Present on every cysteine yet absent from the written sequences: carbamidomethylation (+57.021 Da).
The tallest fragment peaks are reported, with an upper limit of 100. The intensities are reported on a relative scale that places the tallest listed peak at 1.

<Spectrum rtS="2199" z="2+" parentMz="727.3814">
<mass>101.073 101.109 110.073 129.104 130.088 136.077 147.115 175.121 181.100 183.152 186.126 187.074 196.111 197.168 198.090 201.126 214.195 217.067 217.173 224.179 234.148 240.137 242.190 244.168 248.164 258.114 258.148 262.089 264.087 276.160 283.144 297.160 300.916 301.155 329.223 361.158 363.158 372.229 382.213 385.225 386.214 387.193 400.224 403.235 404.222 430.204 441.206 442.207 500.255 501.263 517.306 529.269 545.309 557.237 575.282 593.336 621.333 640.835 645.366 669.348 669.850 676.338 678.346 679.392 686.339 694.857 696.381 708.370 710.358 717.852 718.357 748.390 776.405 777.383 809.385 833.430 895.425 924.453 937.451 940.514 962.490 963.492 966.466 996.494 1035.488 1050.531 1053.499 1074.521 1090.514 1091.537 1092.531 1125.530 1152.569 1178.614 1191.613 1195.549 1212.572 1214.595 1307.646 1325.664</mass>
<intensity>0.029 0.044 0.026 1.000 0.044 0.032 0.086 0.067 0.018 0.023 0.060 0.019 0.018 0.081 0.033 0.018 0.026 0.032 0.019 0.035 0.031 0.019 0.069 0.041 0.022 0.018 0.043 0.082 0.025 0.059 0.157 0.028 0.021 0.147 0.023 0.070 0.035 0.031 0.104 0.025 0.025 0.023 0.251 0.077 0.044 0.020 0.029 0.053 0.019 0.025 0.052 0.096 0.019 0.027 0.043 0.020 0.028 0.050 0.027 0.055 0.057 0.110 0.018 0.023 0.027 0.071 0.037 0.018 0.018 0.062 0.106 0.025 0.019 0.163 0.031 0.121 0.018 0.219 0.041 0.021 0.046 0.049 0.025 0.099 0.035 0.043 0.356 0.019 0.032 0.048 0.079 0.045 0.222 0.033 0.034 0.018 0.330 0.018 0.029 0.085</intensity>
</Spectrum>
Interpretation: KISEYGMQLQEK
ID confidence: 0.99
Formula: C63H104N16O21S | Monoisotopic mass: 1452.7283 Da | Precursor mass error: +13.7 ppm | Protein match: Small ribosomal subunit protein uS4 (rpsD, A0AAW9JZZ5) | Protein positions: 43-54 | Organism: Carnobacterium maltaromaticum | Precursor neutral mass: 1452.748 Da | Stretches of unproven order: none
Peak labels:
  101.07 Imm-Q
  101.11 a1
  129.10 y1-H2O
  130.09 y1-NH3
  136.08 Imm-Y
  147.12 y1
  214.20 a2
  224.18 b2-H2O
  242.19 b2
  258.15 y2-H2O
  276.16 y2
  329.22 b3
  386.21 y3-H2O
  387.19 y3-NH3
  404.22 y3
  517.31 y4
  593.34 a5
  621.33 b5
  645.37 y5
  678.35 b6
  776.41 y6
  833.43 y7
  937.45 b8
  996.49 y8
  1050.53 b9
  1125.53 y9
  1178.61 b10
  1195.55 y10-NH3
  1212.57 y10
  1307.65 b11
  1325.66 y11
Looks chimeric with: DGKVEFTTGDVER (2+, m/z 726.86): y1 175.12, b3 301.16, b4 400.22, y3 403.24, b5 529.27, y5 575.28, b6 676.34, b7 777.38, y8 924.45, y9 1053.50, y10 1152.57

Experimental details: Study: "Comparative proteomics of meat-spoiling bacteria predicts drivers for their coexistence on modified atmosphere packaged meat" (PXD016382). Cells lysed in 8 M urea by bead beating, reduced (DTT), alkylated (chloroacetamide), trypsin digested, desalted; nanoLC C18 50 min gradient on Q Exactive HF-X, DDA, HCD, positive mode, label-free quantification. Proteins were cut into peptides with trypsin. Setup: Q Exactive HF-X, HCD.